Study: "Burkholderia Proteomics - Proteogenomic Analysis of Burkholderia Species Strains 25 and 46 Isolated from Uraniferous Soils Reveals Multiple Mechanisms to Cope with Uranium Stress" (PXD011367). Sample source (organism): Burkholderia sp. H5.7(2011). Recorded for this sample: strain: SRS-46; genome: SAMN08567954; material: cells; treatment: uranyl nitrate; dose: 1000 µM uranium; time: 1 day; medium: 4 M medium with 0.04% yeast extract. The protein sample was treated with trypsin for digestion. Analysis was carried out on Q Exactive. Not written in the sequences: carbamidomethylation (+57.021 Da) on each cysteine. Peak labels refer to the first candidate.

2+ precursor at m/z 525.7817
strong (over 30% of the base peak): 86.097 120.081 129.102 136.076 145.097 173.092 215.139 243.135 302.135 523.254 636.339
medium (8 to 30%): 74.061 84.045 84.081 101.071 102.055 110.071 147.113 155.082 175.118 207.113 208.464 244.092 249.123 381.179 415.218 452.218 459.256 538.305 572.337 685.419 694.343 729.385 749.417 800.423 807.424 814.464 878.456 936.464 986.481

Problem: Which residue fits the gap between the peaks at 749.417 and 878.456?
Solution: Between the peaks lies a gap of 129.039, matching glutamate (E), for which the residue mass is 129.043.

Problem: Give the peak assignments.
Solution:
- 147.113: y1 +K
- 381.179: y3 +SM[Oxidation]
- 452.218: y4 +A
- 523.254: y5 +A
- 636.339: y6 +I
- 749.417: y7 +L
- 878.456: y8 +E
- 173.092: b2 +TA
- 302.135: b3 +E
- 415.218: b4 +L
- 129.102: y1-H2O
- 459.256: y5-CH4SO
- 572.337: y6-CH4SO
- 814.464: y8-CH4SO
- 155.082: b2-H2O
- 74.061: a1
- 145.097: a2
- 215.139: int EL-CO
- 243.135: int EL
- 84.045: Imm-E-H2O
- 84.081: Imm-K-NH3
- 86.097: Imm-L/I
- 102.055: Imm-E

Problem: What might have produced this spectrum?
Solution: TAELIAASM[Oxidation]K
P(correct): 99%

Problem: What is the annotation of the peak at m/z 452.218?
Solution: At m/z 452.218: y4, corresponding to the last 4 residues (ASMK), charge 1+.

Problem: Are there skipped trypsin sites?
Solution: No missed cleavages.